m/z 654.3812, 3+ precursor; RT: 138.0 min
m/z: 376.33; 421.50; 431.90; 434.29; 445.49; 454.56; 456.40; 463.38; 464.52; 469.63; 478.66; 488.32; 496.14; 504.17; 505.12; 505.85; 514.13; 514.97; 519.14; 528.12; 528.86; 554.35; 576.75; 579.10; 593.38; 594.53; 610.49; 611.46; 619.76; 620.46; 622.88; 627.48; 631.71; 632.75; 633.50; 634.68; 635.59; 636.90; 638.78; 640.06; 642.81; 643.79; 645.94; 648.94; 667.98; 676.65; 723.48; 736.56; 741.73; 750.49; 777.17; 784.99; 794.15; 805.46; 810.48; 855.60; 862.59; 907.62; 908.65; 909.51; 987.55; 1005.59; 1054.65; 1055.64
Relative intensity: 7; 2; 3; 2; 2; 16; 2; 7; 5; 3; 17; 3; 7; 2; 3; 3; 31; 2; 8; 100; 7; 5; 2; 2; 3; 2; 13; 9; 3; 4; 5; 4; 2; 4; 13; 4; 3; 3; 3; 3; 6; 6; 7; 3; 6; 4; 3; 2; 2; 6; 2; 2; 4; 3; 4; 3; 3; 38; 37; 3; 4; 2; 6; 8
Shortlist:
- [+229.1629]-LLHTM[+15.9949]NVPSLFSK[+229.1629] [high]
Share of listed intensity explained: 44% | Bond coverage: 7 of 12 | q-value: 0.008 | Observed mass: 1960.122 Da
Matched peaks: 376.33 (y1), 463.38 (y2), 610.49 (y3), 723.48 (y4), 907.62 (y6), 454.56 (y6^2), 456.40 (b2), 478.66 (b6^2), 1054.65 (b7), 528.12 (b7^2)

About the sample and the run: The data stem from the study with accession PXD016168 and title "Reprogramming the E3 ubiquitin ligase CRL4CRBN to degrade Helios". organism=Homo sapiens. Conditions of this sample: run type: fraction series; strain: Jurkat; material: cells; health: T-cell acute lymphoblastic leukemia cell line; time: 4 hours; tmt channels: vehicle (DMSO) x3, ALV1 1 µM, ALV2 1 µM; fraction: 18. Proteins were subjected to digestion with trypsin. Instrument: Orbitrap Fusion Lumos, CID. Fragments were measured at unit resolution, so match them within 0.5 m/z.